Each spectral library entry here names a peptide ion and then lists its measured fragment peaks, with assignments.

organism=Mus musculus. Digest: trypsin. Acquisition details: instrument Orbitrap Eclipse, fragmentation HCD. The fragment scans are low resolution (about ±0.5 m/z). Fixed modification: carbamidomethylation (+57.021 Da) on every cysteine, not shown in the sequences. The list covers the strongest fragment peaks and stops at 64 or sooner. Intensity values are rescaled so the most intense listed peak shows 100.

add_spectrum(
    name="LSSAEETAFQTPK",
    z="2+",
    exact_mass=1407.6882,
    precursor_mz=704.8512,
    data={
    182.99: 10,
    201.13: (36, "b2"),
    219.08: 7,
    228.21: 12,
    240.13: 8,
    243.29: 9,
    244.25: (29, "y2"),
    247.14: 10,
    270.05: 29,
    288.03: 11,
    313.09: 8,
    316.12: 10,
    327.23: (8, "y3-H2O"),
    341.05: 11,
    345.22: (18, "y3"),
    347.18: 9,
    375.23: 10,
    399.46: 8,
    417.20: 11,
    456.41: 9,
    467.98: 7,
    473.45: (24, "y4"),
    488.49: 7,
    498.46: 7,
    504.32: 9,
    505.02: 9,
    518.23: 9,
    549.24: 8,
    552.97: 7,
    553.52: 9,
    566.54: 12,
    574.60: 10,
    589.10: 11,
    595.85: 27,
    597.44: 13,
    607.60: 7,
    620.43: (36, "y5"),
    639.20: 13,
    640.75: 7,
    642.09: 8,
    651.16: 8,
    654.70: 11,
    669.20: 22,
    678.00: 9,
    682.93: 7,
    686.81: 20,
    691.52: (32, "y6"),
    695.87: (19, "parent-H2O^2+"),
    748.21: 7,
    755.09: 10,
    792.47: (76, "y7"),
    793.41: (7, "y7 isotope"),
    795.21: 11,
    807.01: 12,
    845.29: 31,
    878.18: 8,
    879.25: 8,
    903.54: (18, "y8-H2O"),
    921.48: (100, "y8"),
    922.26: 9,
    934.41: 8,
    937.48: 9,
    1038.56: 9,
    1050.58: (84, "y9")
}
)
P(correct): 0.99